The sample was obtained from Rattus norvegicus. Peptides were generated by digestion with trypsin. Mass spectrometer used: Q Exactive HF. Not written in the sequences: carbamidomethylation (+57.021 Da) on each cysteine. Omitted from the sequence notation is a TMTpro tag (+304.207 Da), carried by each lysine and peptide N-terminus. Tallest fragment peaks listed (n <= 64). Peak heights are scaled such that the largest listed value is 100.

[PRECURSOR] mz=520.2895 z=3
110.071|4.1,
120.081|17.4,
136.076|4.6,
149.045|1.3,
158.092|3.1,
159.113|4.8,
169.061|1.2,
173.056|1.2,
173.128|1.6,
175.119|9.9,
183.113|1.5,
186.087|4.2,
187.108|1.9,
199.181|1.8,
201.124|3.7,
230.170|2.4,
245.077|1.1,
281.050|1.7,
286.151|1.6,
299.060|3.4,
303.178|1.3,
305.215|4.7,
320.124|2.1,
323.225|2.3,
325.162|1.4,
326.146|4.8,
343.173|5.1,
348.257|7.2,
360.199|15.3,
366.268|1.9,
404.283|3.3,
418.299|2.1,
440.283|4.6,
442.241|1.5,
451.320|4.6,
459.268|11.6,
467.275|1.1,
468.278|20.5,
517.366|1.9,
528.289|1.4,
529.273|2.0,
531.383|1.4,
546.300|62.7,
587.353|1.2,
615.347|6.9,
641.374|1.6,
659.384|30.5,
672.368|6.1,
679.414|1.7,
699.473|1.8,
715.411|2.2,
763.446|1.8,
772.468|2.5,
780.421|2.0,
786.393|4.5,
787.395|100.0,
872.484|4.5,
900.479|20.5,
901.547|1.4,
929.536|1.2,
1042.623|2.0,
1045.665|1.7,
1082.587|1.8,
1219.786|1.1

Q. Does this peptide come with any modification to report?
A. No modifications to list.

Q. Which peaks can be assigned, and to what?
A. 175.119 (y1+ +R), 303.178 (y2+ +Q), 360.199 (y3+ +G), 459.268 (y4+ +V), 546.300 (y5+ +S), 659.384 (y6+ +I), 772.468 (y7+ +I), 468.278 (b1+ +Y), 615.347 (b2+ +F), 672.368 (b3+ +G), 787.395 (b4+ +D), 900.479 (b5+ +I), 158.092 (y1-NH3+), 286.151 (y2-NH3+), 343.173 (y3-NH3+), 442.241 (y4-NH3+), 528.289 (y5-H2O+), 529.273 (y5-NH3+), 641.374 (y6-H2O+), 1082.587 (b7-H2O+), 440.283 (a1+), 587.353 (a2+), 872.484 (a5+), 159.113 (SV-CO internal), 173.056 (GD internal), 173.128 (IS-CO internal), 183.113 (IS-H2O internal), 186.087 (GQ internal), 187.108 (SV internal), 201.124 (IS internal), 320.124 (FGD internal), 120.081 (Imm-F), 136.076 (Imm-Y), 305.215 (cleaved tag)

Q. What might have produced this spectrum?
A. YFGDIISVGQR (99%)

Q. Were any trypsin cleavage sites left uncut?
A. None were missed.

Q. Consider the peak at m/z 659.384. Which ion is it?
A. Peak at m/z 659.384, assigned y6+: the last 6 residues (ISVGQR), charge 1+.